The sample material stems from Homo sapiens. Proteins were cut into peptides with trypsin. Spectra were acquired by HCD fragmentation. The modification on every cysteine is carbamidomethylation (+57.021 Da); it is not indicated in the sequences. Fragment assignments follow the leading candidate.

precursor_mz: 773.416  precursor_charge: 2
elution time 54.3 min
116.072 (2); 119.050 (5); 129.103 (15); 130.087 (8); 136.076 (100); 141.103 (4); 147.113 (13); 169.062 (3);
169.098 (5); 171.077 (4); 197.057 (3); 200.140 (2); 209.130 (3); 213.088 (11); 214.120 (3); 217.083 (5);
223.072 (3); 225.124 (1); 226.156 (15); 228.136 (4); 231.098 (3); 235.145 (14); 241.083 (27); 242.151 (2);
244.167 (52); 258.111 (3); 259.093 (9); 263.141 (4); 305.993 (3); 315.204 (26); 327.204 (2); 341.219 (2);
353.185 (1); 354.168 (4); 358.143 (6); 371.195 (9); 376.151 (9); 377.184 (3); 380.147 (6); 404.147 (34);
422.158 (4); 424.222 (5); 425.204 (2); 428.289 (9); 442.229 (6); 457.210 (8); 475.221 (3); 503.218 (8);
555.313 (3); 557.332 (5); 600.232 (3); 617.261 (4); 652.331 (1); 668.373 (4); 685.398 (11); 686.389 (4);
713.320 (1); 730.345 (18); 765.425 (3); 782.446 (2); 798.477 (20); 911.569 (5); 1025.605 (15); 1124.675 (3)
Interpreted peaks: 116.072 = a1 | 129.103 = y1-H2O | 130.087 = y1-NH3 | 136.076 = immonium Y | 141.103 = int AP-CO | 147.113 = y1 | 169.098 = int AP | 200.140 = int NL-CO | 214.120 = int VN | 226.156 = y2-H2O | 228.136 = int NL | 231.098 = a2 | 235.145 = int YV-CO | 241.083 = b2-H2O | 242.151 = int IQ | 244.167 = y2 | 258.111 = int QE | 259.093 = b2 | 263.141 = int YV | 315.204 = y3 | 327.204 = int VNL | 341.219 = int NLI | 353.185 = int IQE-H2O | 371.195 = int IQE | 377.184 = int YVN | 404.147 = b3-H2O | 422.158 = b3 | 428.289 = y4 | 442.229 = int QELA | 503.218 = b4-H2O | 557.332 = y5 | 617.261 = b5-H2O | 685.398 = y6 | 730.345 = b6-H2O | 798.477 = y7 | 911.569 = y8 | 1025.605 = y9 | 1124.675 = y10
Top hit: (+42.01)-TDYVNLIQELAPK
Est. probability: 0.99
Theoretical neutral mass: 1544.8086 Da
Matched intensity: 82%
Protein's organism: Homo sapiens
Order not fixed by the main ion series: T1-D2